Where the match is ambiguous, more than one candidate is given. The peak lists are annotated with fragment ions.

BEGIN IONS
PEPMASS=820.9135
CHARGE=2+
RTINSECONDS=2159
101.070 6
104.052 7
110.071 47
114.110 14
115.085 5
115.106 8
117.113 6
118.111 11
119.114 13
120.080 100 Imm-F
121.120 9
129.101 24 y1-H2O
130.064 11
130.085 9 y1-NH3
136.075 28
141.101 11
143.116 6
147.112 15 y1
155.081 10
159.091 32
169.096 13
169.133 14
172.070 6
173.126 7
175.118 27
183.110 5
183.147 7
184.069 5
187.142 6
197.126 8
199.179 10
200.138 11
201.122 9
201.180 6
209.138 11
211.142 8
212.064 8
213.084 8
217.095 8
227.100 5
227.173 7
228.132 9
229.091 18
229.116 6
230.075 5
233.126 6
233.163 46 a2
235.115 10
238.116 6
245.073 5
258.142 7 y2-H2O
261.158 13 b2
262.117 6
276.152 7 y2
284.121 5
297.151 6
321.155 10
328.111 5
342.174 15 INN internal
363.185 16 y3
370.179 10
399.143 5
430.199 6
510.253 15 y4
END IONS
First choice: FINNLLDETAFSEK (confidence 0.90)
Molecular formula: C74H113N17O25 | Theoretical neutral mass: 1639.8094 Da | Precursor error: +1.9 ppm | Share of listed intensity explained: 34% | Bond coverage: 5 of 13 | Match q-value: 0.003 | Neutral mass: 1639.812 Da | Order not fixed by the main ion series: F1-I2, N3-A10

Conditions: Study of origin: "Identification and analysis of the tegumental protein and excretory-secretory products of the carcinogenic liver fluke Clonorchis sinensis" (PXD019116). Organisms in this study: Rattus norvegicus and Clonorchis sinensis. Proteins were cut into peptides with trypsin. The mass spectrometer was LTQ Orbitrap Elite.